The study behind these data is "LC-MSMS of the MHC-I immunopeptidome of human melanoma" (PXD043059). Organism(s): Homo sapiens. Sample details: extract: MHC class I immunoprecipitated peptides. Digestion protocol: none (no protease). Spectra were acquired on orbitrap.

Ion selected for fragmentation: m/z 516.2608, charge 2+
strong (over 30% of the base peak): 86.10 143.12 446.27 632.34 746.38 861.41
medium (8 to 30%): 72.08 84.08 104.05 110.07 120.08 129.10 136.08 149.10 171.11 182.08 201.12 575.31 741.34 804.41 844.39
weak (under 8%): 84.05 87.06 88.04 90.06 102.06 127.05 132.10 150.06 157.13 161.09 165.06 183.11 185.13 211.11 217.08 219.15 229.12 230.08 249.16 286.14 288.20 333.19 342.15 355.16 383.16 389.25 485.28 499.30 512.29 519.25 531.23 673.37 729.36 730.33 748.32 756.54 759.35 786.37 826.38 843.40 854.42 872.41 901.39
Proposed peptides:
#1 GIDNGEGTRL - 99%
Molecular formula: C41H70N14O17; Monoisotopic mass: 1030.5043 Da; Precursor mass error: +2.6 ppm; Explained intensity: 65%; Backbone bonds with an ion: 8 of 9; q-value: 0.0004; Organism: Homo sapiens; Neutral mass: 1030.507 Da; Order not fixed by the main ion series: G1-I2
Fragment ions:
m/z 84.05: imm(E-H2O)
m/z 86.10: imm(L/I)
m/z 87.06: imm(N)
m/z 88.04: imm(D)
m/z 102.06: imm(E)
m/z 132.10: y1
m/z 143.12: a2
m/z 171.11: b2
m/z 201.12: int. ID-CO
m/z 229.12: int. ID
m/z 230.08: int. DN
m/z 286.14: b3
m/z 288.20: y2
m/z 383.16: b4-NH3
m/z 389.25: y3
m/z 446.27: y4
m/z 575.31: y5
m/z 632.34: y6
m/z 729.36: y7-NH3
m/z 746.38: y7
m/z 843.40: y8-H2O
m/z 844.39: y8-NH3
m/z 861.41: y8